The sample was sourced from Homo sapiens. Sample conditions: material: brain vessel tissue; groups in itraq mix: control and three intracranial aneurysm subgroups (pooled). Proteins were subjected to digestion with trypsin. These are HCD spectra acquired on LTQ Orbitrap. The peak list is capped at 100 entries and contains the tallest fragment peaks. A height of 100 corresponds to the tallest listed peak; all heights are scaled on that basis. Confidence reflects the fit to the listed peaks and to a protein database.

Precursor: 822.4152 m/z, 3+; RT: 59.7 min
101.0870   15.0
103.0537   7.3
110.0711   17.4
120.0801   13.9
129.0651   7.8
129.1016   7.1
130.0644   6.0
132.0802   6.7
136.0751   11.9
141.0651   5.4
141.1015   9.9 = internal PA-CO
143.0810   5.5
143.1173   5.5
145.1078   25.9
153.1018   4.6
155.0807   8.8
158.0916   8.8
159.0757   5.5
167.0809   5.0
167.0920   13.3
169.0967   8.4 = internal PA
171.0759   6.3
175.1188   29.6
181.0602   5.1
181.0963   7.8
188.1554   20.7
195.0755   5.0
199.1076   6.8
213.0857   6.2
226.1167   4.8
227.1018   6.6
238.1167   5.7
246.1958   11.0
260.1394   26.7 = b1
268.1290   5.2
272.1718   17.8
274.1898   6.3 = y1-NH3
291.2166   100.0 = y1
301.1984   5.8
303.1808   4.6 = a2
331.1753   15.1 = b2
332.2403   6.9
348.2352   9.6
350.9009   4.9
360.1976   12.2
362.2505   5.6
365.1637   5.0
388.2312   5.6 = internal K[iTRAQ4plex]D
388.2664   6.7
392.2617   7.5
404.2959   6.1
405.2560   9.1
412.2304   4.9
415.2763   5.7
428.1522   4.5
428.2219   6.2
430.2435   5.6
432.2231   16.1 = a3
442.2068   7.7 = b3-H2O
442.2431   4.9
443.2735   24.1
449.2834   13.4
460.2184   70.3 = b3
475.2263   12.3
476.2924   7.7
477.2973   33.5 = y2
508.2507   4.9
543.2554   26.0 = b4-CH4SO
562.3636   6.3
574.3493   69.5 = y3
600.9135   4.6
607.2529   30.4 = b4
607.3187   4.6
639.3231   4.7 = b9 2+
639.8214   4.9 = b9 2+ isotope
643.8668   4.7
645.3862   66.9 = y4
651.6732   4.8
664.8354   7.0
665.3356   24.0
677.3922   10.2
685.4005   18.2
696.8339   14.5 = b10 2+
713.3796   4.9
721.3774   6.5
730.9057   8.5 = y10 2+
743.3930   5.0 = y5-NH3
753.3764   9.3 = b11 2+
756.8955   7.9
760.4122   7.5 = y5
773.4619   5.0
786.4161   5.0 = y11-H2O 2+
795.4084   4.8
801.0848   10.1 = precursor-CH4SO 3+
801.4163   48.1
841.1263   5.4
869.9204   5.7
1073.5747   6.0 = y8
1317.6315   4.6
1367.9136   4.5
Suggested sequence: [iTRAQ4plex]-DAEM[Oxidation]PATEK[iTRAQ4plex]DLAEDAPWK[iTRAQ4plex]
Probability correct: 0.99
Modifications: an iTRAQ 4-plex tag on the N-terminus, oxidation on M4, an iTRAQ 4-plex tag on K9 and an iTRAQ 4-plex tag on K18
Theoretical neutral mass: 2464.2157 Da
Share of listed intensity explained: 46%
Bond coverage: 13 of 17
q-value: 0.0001
Source protein: Filamin-A (FLNA, P21333)
Protein positions: 25-42
Protein's organism: Homo sapiens
Precursor neutral mass: 2464.224 Da